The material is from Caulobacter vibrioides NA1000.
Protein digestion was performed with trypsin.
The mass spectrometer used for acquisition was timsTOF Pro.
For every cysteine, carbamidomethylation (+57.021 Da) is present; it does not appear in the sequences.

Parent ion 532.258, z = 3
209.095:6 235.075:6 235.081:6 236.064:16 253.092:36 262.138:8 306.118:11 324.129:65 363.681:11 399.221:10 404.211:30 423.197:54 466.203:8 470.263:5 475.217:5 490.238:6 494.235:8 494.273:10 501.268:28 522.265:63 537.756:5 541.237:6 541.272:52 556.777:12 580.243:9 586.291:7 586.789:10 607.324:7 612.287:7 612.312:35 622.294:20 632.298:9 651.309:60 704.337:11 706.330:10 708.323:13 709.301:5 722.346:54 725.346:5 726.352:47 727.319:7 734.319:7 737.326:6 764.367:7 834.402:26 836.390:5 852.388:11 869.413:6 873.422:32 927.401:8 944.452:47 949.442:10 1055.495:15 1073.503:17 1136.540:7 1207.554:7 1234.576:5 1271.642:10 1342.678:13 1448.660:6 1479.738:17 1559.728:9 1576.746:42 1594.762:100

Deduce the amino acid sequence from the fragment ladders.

The precursor has m/z 532.258 and charge 3+, which gives a neutral mass of 1593.752 Da.

Series: y; read from: C-terminus; start: water plus a proton (19.018):
y2 262.138: +243.120 = tentatively D + K, or G + W, or R + S, order unknown
y4 404.211: +142.073 = a mass that would fit A + A
y5 541.272: +137.061 = H
y6 612.312: +71.040 = A
y7 726.352: +114.040 = N
y8 873.422: +147.070 = F
y9 944.452: +71.030 = A
y10 1073.503: +129.051 = E
y12 1271.642: +198.139 = a mass that would fit V + V
y13 1342.678: +71.036 = A
y14 1479.738: +137.060 = H
Delta (MH+ - last y): 115.02 = D

For the b series, read from the N-terminus and start from a proton (1.007):
b2 253.092: +252.085 = tentatively D + H, order unknown
b3 324.129: +71.037 = A
b4 423.197: +99.068 = V
b5 522.265: +99.068 = V
b6 651.309: +129.044 = E
b7 722.346: +71.037 = A
b8 869.413: +147.067 = F
b ion 1448.660: +579.247 = a gap, left open
Gap between the last b ion and the whole peptide (MH+, less water): 128.09 = K

From b 1448.660, y 262.138 and the neutral mass: 115.03 = D

So far the sequence reads DHAVVEAFNAH{142.073}DK, with masses in place of the unread parts.

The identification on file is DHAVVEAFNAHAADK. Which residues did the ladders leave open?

142.073: AA, 142.074 by calculation
The peptide's calculated mass is 1593.754 Da.

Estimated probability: 99%
Annotated peaks: {"b2-18": 235.081, "b2": 253.092, "y2": 262.138, "b3-18": 306.118, "b3": 324.129, "y7^2+": 363.681, "internal AVVE": 399.221, "y4": 404.211, "b4": 423.197, "a5": 494.273, "b5": 522.265, "y5": 541.272, "y11^2+": 586.789, "y6": 612.312, "b6": 651.309, "b7-18": 704.337, "b7": 722.346, "y7": 726.352, "b8": 869.413, "y8": 873.422, "y9": 944.452, "y10-18": 1055.495, "y10": 1073.503, "y12": 1271.642, "y13": 1342.678, "b14": 1448.660, "y14": 1479.738, "parent": 1594.762}